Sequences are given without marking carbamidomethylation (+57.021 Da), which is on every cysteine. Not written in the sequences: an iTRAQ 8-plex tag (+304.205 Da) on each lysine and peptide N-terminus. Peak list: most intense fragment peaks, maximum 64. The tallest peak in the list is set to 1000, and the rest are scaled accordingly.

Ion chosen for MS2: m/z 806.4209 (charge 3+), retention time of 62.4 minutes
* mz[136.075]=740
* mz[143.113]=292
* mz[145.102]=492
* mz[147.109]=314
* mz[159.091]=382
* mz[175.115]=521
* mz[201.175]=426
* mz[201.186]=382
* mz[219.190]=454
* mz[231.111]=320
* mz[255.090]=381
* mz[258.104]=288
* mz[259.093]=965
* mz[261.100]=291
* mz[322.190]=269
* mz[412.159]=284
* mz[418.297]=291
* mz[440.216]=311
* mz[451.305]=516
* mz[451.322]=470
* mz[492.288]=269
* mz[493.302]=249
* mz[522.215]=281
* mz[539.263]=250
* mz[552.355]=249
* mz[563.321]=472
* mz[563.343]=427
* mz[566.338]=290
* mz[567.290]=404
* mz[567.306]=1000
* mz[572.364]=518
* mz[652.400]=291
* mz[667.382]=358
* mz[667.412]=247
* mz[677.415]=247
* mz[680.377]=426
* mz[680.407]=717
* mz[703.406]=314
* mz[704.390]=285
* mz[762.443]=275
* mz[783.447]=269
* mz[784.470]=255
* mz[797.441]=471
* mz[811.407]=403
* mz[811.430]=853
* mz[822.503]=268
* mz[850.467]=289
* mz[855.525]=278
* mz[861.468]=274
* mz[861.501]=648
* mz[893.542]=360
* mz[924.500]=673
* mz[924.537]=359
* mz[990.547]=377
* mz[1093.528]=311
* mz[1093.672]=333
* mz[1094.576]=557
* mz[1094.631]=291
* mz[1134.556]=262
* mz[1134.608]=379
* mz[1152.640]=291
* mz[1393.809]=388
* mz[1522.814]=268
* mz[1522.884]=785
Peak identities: 322.190 y2 +FR, 492.288 y4 +GL, 563.321 y5 +A, 861.501 y8 +GQL, 990.547 y9 +E, 1134.608 y11 +GS, 567.306 b2 +FD, 811.430 b4 +LM, 924.500 b5 +L, 1152.640 b7 +LD, 652.400 a3
Possible peptides:
- FDLMLLDMGSEGQLAGLFR (0.99)
PTMs: only the fixed ones; Theoretical neutral mass: 2416.2437 Da; Share of listed intensity explained: 22%; Backbone bonds with an ion: 10 of 18; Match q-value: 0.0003; Stretches of unproven order: F1-D2, L3-M4, L6-D7, G9-S10, G12-L14, G16-L17, F18-R19

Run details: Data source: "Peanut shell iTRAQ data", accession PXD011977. Derived from Arachis hypogaea. Recorded for this sample: run type: fraction series; material: shell; extract: high-pH reversed-phase peptide fraction; itraq channels: mixed treatment conditions. Protease used: trypsin. The data come from TripleTOF 5600.